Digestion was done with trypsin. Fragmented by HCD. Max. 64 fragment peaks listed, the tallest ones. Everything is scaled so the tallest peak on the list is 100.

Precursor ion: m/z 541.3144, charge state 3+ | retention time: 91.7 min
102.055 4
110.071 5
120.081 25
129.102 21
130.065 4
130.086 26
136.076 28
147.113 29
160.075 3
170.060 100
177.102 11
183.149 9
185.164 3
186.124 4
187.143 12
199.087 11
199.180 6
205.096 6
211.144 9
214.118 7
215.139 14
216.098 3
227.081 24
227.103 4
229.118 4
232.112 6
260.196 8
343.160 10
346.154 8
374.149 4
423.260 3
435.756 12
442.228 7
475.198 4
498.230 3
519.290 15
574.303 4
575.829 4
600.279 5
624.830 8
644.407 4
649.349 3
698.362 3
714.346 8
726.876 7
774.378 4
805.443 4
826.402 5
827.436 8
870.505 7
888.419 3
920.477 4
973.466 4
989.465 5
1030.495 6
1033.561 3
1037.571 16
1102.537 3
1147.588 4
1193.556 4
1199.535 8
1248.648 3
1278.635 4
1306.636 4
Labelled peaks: y1 = 147.11 | y1-NH3 = 130.09 | y1-H2O = 129.10 | y9 = 1037.57 | y9^2+ = 519.29 | y7 = 827.44 | y6 = 714.35 | H immonium = 110.07 | y10^2+ = 575.83
Proposed peptide: SGITIIPLISQTNHK
ID confidence: fairly high
PTMs: none
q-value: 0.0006
Measured neutral mass: 1620.921 Da
Cleavage: one end was not made by the enzyme
Residues the ladder does not order: S1-I5, P7-L8, S10-H14